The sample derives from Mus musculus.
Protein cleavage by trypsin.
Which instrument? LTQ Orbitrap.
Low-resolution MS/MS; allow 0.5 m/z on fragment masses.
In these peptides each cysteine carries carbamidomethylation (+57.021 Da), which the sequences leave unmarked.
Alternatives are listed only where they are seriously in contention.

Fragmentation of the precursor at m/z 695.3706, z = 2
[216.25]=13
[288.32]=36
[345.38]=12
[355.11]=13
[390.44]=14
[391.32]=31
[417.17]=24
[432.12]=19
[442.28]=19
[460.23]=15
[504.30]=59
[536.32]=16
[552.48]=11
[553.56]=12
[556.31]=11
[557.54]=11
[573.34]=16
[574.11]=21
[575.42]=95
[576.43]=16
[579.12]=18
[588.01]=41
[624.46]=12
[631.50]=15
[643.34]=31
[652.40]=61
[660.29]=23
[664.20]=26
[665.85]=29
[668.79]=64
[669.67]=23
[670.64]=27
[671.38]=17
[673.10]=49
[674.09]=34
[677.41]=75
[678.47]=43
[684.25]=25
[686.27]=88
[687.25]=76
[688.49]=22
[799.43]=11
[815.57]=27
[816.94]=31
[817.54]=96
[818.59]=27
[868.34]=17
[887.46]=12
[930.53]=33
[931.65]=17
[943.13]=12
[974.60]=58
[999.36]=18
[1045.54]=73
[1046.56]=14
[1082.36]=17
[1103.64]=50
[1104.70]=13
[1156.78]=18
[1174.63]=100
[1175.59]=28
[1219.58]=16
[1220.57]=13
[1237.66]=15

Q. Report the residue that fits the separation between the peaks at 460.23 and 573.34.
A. The difference is 113.11, which corresponds to leucine or isoleucine (L/I), residue mass 113.08.

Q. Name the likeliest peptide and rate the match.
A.
1) SQEDLEIALTHK(+6)	firm

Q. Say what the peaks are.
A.
* 216.25 = b2
* 391.32 = y3
* 432.12 = a4
* 442.28 = b4-H2O
* 460.23 = b4
* 504.30 = y4
* 556.31 = b5-NH3
* 573.34 = b5
* 575.42 = y5
* 576.43 = y5 M+1
* 588.01 = y10++
* 671.38 = y6-NH3
* 684.25 = b6-H2O
* 686.27 = parent-H2O++
* 799.43 = y7-H2O
* 815.57 = b7
* 817.54 = y7
* 818.59 = y7 M+1
* 868.34 = b8-H2O
* 930.53 = y8
* 931.65 = y8 M+1
* 999.36 = b9
* 1045.54 = y9
* 1046.56 = y9 M+1
* 1174.63 = y10
* 1175.59 = y10 M+1
* 1219.58 = b11-H2O
* 1237.66 = b11